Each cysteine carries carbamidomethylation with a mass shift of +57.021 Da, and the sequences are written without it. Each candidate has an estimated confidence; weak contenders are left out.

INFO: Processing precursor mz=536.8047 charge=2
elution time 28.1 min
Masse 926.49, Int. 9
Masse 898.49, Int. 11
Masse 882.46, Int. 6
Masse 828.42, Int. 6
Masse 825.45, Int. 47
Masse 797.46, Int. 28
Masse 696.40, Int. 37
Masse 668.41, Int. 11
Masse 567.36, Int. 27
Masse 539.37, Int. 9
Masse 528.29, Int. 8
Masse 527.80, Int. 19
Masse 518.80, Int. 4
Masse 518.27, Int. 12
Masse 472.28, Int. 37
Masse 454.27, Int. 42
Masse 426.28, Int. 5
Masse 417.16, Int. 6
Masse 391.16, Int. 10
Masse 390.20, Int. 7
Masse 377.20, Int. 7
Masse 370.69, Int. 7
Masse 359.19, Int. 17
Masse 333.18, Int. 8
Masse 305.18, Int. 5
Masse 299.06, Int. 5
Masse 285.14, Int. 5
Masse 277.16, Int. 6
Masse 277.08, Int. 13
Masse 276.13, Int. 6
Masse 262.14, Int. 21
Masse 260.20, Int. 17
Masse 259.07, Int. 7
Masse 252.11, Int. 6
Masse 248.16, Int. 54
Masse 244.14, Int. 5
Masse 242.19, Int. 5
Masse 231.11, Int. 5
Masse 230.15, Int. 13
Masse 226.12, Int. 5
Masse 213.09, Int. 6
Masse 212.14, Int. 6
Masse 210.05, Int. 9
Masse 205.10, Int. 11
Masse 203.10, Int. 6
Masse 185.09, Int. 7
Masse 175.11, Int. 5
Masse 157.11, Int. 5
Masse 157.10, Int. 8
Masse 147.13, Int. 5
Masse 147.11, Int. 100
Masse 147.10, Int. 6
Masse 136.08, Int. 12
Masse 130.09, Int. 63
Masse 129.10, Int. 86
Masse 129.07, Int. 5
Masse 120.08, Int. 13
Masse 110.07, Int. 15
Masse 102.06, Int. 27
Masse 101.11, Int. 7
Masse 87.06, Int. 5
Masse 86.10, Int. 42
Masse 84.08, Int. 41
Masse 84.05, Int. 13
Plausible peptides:
  RSPILEETK (prob. 0.99)
Modified residues: none | Precursor error: +2.3 ppm | Cleavages seen: 5 of 8 | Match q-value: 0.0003 | Observed mass: 1071.595 Da | Order taken from the database: R1-S2, P3-L5
What each peak is:
  84.05 immonium E-H2O
  84.08 immonium K-NH3
  86.10 immonium L/I
  101.11 immonium K
  102.06 immonium E
  129.10 y1-H2O
  130.09 y1-NH3
  147.11 y1
  157.10 internal SP-CO
  185.09 internal SP
  230.15 y2-H2O
  244.14 b2
  248.16 y2
  359.19 y3-H2O
  377.20 y3
  527.80 parent-H2O 2+
  528.29 parent-NH3 2+
  539.37 a5
  567.36 b5
  668.41 a6
  696.40 b6
  797.46 a7
  825.45 b7
  898.49 y8-H2O
  926.49 b8

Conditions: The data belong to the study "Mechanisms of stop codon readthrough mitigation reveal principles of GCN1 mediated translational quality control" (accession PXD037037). Species in the dataset: Caenorhabditis elegans and Homo sapiens. For digestion, trypsin was used. Instrument: Q Exactive HF, HCD.